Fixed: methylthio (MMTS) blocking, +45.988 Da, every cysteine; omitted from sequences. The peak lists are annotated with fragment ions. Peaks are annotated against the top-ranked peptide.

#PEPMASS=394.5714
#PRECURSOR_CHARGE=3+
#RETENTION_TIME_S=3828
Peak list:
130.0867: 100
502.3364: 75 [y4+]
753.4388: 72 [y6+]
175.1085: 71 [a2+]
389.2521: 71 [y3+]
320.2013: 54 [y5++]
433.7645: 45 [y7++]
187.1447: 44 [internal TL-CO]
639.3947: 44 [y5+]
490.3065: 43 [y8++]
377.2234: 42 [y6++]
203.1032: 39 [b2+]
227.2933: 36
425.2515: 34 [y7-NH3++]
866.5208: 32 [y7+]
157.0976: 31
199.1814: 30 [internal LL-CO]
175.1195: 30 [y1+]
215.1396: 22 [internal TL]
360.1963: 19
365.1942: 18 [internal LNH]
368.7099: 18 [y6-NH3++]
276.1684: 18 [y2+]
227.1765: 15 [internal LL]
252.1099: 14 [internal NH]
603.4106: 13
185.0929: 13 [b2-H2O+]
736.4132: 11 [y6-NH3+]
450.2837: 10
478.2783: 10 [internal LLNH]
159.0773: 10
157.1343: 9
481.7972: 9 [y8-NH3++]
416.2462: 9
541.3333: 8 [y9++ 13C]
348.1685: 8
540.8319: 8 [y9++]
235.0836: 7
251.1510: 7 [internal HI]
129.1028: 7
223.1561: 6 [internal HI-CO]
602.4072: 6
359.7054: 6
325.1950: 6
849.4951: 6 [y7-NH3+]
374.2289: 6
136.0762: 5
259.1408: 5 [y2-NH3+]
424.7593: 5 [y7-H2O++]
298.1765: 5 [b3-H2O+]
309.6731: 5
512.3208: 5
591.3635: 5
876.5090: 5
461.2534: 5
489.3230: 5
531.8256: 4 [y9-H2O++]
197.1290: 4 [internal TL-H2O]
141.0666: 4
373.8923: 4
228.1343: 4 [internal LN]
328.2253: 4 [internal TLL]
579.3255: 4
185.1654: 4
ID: TTLLNHILTR - very strong
PTMs: none | Elemental formula: C52H92N16O15 | Share of listed intensity explained: 74% | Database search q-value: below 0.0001 | Order taken from the database: none

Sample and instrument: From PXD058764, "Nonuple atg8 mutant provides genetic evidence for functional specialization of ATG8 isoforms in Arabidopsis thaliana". Biological source: Arabidopsis thaliana. The protease used was trypsin. Data were collected with HCD fragmentation on Orbitrap Exploris 480.